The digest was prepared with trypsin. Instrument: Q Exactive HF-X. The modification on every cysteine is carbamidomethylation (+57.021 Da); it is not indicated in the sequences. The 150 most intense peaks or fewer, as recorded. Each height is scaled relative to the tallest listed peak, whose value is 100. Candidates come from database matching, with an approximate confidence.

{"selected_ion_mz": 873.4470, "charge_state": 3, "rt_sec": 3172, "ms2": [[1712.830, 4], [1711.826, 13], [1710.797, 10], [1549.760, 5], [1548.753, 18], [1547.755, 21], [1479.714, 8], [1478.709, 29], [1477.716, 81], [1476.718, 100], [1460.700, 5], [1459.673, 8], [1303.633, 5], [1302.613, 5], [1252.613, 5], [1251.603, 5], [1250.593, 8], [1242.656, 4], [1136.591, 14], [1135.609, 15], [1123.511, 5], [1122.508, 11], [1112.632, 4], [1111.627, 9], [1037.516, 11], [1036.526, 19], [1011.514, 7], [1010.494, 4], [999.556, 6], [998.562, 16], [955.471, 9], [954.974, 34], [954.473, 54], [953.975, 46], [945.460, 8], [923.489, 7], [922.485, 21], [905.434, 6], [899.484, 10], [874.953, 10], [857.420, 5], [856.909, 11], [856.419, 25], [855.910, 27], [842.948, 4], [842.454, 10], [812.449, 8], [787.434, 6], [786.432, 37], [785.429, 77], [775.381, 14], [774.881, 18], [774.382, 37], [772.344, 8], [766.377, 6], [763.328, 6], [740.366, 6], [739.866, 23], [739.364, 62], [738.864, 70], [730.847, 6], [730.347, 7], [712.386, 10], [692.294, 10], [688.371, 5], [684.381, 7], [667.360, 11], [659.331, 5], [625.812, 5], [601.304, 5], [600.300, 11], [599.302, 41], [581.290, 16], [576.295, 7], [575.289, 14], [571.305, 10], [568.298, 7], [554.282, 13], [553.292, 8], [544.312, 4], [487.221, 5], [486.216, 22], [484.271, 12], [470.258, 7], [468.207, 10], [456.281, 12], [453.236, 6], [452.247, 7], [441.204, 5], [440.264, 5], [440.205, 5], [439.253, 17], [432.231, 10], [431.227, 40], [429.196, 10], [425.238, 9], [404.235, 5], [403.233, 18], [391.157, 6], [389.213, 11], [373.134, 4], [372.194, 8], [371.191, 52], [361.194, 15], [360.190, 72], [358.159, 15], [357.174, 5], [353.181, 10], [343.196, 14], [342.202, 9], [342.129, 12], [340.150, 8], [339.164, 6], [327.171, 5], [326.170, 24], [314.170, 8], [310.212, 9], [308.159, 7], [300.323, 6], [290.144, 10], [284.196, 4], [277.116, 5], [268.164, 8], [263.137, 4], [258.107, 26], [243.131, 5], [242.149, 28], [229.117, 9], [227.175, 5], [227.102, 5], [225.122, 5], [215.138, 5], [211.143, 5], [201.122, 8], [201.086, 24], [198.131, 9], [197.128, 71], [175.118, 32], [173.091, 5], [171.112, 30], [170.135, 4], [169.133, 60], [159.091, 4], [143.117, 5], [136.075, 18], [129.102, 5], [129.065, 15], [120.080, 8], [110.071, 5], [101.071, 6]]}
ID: LGAELDLPVYAPEDVNHPLWVDR (confidence 0.99)
PTMs: none; Elemental formula: C120H180N30O36; Calculated mass: 2617.3177 Da; Intensity explained: 78%; Bonds covered: 19 of 22; Neutral mass: 2617.319 Da; Order taken from the database: L1-G2, P8-V9, P12-E13
Annotated peaks:
ion	m/z
y1	175.118
y2	290.144
y3	389.213
y4	575.289
y5	688.371
y6	785.429
y7	922.485
y8	1036.526
y9++	568.298
y10++	625.812
y12	1476.718
y12++	738.864
y13	1547.755
y13++	774.382
y14++	855.910
y16++	953.975
b2	171.112
b3	242.149
b4	371.191
b5	484.271
b6	599.302
b7	712.386
y7-NH3++	453.236
y12-NH3++	730.347
y16-NH3++	945.460
b4-H2O	353.181
b6-H2O	581.290
a2	143.117
a4	343.196
a5	456.281
a6	571.305
GA-CO internal	101.071
GA internal	129.065
PV-CO internal	169.133
AE-CO internal	173.091
PV internal	197.128
AE internal	201.086
LD-CO internal	201.122
LP internal	211.143
PE internal	227.102
LD internal	229.117
GAE internal	258.107
VY internal	263.137
LPV internal	310.212
AEL internal	314.170
DLP internal	326.170
ELD-H2O internal	340.150
PED internal	342.129
LDL internal	342.202
ELD internal	358.159
PVY internal	360.190
DLPV internal	425.238
AELD internal	429.196
PVYA internal	431.227
LDLP internal	439.253
PEDVNH internal	692.294
imm. H	110.071
imm. Y	136.075
imm. W	159.091
PV-CO internal iso1	170.135
PV internal iso1	198.131
DLP internal iso1	327.171
PVY internal iso1	361.194
b4 iso1	372.194
PVYA internal iso1	432.231
y4 iso1	576.295
b6 iso1	600.300
b6 iso2	601.304
y12-NH3++ iso1	730.847
y12++ iso1	739.364
y12++ iso2	739.866
y12++ iso3	740.366
y13++ iso1	774.881
y13++ iso2	775.381
y6 iso1	786.432
y6 iso2	787.434
y7 iso1	923.489
y16++ iso1	954.473
y16++ iso2	954.974
y16++ iso3	955.471
y12 iso1	1477.716
y12 iso2	1478.709
y12 iso3	1479.714
y13 iso1	1548.753
y13 iso2	1549.760